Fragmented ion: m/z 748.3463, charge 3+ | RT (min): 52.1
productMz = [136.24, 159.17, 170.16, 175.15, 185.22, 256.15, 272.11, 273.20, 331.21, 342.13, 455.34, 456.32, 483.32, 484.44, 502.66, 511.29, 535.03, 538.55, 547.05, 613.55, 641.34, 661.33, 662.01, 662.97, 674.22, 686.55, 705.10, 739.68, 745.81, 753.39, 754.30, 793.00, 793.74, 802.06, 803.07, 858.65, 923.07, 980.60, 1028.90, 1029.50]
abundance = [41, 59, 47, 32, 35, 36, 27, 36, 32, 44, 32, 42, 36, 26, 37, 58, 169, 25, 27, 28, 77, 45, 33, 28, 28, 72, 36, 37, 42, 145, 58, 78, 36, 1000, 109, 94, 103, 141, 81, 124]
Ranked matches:
1. WPDELPPSGGDRFGGGGSAGGNR (strong)
PTMs: none
Formula: C95H139N31O33
Theoretical neutral mass: 2242.0152 Da
Explained intensity: 63%
Backbone bonds with an ion: 10 of 22
Observed mass: 2242.017 Da
Residues whose order the peaks leave open: G9-D11, R12-N22
Assignments: y18^2 (802.06), y18^3 (535.03), y17^2 (753.39), y21^2 (980.60), y20^2 (923.07), y19^2 (858.65), y22^2 (1028.90), b5 (641.34), y15^2 (661.33), y5-H2O (456.32), y16^2 (705.10), a2 (256.15), y1 (175.15), y12^2 (547.05)

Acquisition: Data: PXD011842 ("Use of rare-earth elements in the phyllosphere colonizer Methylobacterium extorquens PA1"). Sample from Methylorubrum extorquens PA1. The proteins were cleaved with trypsin. MS instrument: Orbitrap Fusion | fragmentation: HCD. Fragment m/z values are accurate only to about 0.5.